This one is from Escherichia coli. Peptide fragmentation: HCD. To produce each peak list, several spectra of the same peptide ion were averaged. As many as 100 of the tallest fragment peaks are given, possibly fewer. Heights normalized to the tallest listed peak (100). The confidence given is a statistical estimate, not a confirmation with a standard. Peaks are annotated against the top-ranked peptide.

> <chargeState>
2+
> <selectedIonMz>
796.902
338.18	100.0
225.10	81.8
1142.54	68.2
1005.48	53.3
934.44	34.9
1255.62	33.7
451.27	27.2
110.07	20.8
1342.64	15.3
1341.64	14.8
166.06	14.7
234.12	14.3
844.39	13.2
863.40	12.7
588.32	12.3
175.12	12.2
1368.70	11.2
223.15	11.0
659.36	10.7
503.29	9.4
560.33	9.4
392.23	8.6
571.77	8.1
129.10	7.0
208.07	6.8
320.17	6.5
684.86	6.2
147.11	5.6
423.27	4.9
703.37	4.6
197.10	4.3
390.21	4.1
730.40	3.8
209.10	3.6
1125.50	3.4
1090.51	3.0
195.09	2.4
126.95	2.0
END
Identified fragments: y1+ +R = 175.12 | y3+ +SQ = 390.21 | y4+ +L = 503.29 | y6+ +AE = 703.37 | y7+ +C(cam) = 863.40 | y8+ +A = 934.44 | y9+ +A = 1005.48 | y10+ +H = 1142.54 | y10++ = 571.77 | y11+ +L = 1255.62 | y12+ +L = 1368.70 | y12++ = 684.86 | b2+ +SH = 225.10 | b3+ +L = 338.18 | b4+ +L = 451.27 | b5+ +H = 588.32 | b6+ +A = 659.36 | b7+ +A = 730.40 | b10+ +C(cam)AE = 1090.51 | y10-NH3+ = 1125.50 | b3-H2O+ = 320.17 | a2+ = 197.10 | a4+ = 423.27 | a5+ = 560.33 | HA internal = 209.10 | H immonium = 110.07
Potential peptides:
- SHLLHAAC(cam)AELSQR: confident, 99%
Elemental formula: C66H109N23O21S; Calculated mass: 1591.7889 Da; Explained intensity: 83%; Cleavages seen: 10 of 13